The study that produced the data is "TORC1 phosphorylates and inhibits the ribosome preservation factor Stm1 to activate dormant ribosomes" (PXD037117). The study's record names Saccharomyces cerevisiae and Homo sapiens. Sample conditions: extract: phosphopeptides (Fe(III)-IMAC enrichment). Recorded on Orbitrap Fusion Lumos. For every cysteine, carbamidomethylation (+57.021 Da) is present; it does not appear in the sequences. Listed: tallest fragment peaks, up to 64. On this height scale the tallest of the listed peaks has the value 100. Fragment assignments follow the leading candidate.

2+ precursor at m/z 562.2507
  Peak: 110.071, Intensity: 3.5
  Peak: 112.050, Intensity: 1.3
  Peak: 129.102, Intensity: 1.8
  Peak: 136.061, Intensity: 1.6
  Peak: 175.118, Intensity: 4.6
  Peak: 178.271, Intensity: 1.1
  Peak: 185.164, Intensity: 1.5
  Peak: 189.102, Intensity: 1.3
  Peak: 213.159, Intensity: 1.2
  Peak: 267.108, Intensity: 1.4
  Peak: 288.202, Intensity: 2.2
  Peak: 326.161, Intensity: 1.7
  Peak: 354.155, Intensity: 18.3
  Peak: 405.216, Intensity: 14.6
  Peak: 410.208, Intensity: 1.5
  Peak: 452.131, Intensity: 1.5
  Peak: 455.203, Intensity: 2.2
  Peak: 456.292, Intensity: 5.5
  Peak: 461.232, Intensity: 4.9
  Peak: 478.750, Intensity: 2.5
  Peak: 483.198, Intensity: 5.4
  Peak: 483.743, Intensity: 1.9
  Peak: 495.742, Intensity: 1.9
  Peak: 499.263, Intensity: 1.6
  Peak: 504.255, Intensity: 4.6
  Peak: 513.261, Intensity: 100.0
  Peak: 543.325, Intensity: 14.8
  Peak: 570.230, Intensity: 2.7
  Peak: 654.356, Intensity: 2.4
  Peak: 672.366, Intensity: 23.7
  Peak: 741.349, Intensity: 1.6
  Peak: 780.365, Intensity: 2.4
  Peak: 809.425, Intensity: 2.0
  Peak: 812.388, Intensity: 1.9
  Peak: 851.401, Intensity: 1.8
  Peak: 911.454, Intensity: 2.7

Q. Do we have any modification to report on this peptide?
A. Yes, the peptide has phosphorylation on S1.

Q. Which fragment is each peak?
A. 513.261 is precursor-H3PO4++; 672.366 is y6+; 354.155 is b3-H3PO4+; 543.325 is y5+; 405.216 is y7++; 456.292 is y4+; 483.198 is b4-H3PO4+; 175.118 is y1+; 110.071 is immonium H; 570.230 is b5-H3PO4+; 478.750 is y8++; 780.365 is b7-H3PO4+; 654.356 is y6-H2O+; 809.425 is y7+; 851.401 is b8-H3PO4+; 452.131 is b3+; 267.108 is int(HE)

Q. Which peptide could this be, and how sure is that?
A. S[Phospho]FHESPLAR
Estimated confidence: 99%
Could also be: none

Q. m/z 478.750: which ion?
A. Identity of m/z 478.750: y8++ - the last 8 residues (FHESPLAR), charge 2+.

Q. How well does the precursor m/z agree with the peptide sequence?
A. We calculate m/z 562.2502, so the error is +0.8 ppm.